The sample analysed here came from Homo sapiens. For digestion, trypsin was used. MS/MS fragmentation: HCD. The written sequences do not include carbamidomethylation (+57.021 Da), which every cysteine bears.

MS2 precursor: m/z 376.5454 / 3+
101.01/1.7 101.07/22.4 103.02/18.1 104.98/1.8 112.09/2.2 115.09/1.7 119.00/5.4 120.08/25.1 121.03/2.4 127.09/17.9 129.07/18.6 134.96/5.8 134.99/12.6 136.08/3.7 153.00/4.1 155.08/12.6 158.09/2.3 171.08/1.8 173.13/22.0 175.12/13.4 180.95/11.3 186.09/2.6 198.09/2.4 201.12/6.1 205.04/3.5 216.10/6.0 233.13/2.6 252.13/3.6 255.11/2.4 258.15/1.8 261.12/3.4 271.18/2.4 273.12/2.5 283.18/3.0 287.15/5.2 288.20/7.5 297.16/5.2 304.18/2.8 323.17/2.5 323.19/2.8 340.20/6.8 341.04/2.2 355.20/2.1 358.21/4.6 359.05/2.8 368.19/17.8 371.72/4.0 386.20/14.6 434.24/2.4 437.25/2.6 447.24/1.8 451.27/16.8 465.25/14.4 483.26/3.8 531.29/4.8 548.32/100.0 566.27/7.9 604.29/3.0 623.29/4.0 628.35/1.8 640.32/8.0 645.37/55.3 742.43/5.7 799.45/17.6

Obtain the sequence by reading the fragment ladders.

Since the precursor at m/z 376.5454 has charge 3+, its neutral mass is 1126.614 Da.

y ions in order from the C-terminus, measured from water plus a proton (19.018):
y1 175.12: +156.10 = R
y2 288.20: +113.08 = L/I
y3 451.27: +163.07 = Y
y4 548.32: +97.05 = P
y5 645.37: +97.05 = P
y6 742.43: +97.06 = P
y7 799.45: +57.02 = G
Last y ion to whole peptide (MH+): 328.17 = an unresolved gap

b ions, from the N-terminus, starting at a proton (1.007):
b? 129.07: +128.06 = possibly Q, or A + G (order not shown)
b? 216.10: +87.03 = S
b? 386.20: +170.10 = possibly A + V, or G + L/I (order not shown)
b? 483.26: +97.06 = P

Between the cleavages of b 216.10 and y 799.45, by the precursor mass: 113.08 = L/I

Together the steps give [128.06 Da]SLGPPPYLR, with each open stretch written as its mass. I and L are not distinguished.

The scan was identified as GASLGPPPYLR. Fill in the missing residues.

The gap of 128.06 is GA, calculated 128.059.
Total: 1126.613 Da calculated, 1126.614 Da from the precursor.

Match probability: 0.99
Peak annotations: a2 = 101.07; imm(R-NH3) = 112.09; int GP-CO = 127.09; b2 = 129.07; imm(Y) = 136.08; int GP = 155.08; y1-NH3 = 158.09; int SL-CO = 173.13; y1 = 175.12; b3-H2O = 198.09; int SL = 201.12; b3 = 216.10; int PY-CO = 233.13; int GPP = 252.13; int SLG = 258.15; int PY = 261.12; y2-NH3 = 271.18; y2 = 288.20; y5²⁺ = 323.19; int SLGP = 355.20; a5 = 358.21; b5-H2O = 368.19; y6²⁺ = 371.72; b5 = 386.20; y3-NH3 = 434.24; y3 = 451.27; b6-H2O = 465.25; b6 = 483.26; y4-NH3 = 531.29; y4 = 548.32; y5-NH3 = 628.35; y5 = 645.37; y6 = 742.43; y7 = 799.45